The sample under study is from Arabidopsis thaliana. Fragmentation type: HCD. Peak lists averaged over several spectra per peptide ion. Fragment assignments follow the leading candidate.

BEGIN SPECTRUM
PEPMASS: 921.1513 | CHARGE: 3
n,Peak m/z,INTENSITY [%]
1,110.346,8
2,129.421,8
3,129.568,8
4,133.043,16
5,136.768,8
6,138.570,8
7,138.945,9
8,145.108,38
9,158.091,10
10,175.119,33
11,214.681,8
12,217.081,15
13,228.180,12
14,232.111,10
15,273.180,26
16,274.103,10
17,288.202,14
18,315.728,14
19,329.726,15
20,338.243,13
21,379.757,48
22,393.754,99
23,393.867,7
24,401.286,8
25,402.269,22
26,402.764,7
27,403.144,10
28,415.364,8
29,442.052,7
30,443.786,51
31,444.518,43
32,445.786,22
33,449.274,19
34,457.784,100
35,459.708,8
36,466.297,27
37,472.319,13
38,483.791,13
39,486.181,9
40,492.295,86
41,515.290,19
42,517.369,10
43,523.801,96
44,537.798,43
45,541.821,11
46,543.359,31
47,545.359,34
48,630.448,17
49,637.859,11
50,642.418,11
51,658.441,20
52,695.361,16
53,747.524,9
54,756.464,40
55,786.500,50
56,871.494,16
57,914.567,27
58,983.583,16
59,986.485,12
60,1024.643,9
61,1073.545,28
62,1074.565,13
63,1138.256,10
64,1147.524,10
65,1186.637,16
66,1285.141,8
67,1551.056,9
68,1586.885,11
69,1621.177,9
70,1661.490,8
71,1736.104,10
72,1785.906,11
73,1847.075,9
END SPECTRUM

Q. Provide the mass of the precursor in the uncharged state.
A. Using (m/z − 1.00728) × 3, the mass is 2760.432 Da.

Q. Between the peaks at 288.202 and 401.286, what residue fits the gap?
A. The residue matching the gap of 113.084 is leucine or isoleucine (L/I), residue mass 113.084.

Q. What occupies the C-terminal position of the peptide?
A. Arginine, R.

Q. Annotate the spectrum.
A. 175.12 is y1+; 288.20 is y2+; 401.29 is y3+; 472.32 is y4+; 543.36 is y5+; 642.42 is y6+; 756.46 is y7+; 871.49 is y8+; 1073.55 is y10+; 1186.64 is y11+; 545.36 is b2+; 273.18 is b2++; 658.44 is b3+; 329.73 is b3++; 786.50 is b4+; 393.75 is b4++; 914.57 is b5+; 457.78 is b5++; 1074.57 is b6+; 537.80 is b6++; 637.86 is b8++; 695.36 is b9++; 158.09 is y1-NH3+; 449.27 is b5-NH3++; 1285.14 is b21-H2O++; 517.37 is a2+; 630.45 is a3+; 217.08 is TD internal; 274.10 is TDG internal; 403.14 is TDGE internal; 133.04 is Imm-C(cam); 145.11 is cleaved tag

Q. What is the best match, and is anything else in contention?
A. (itraq4)-QK(itraq4)LQQC(cam)VTDGELSDDNVAALLR
Confidence: 99%

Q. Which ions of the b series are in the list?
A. b2, b3, b4, b5, b6, b8 and b9.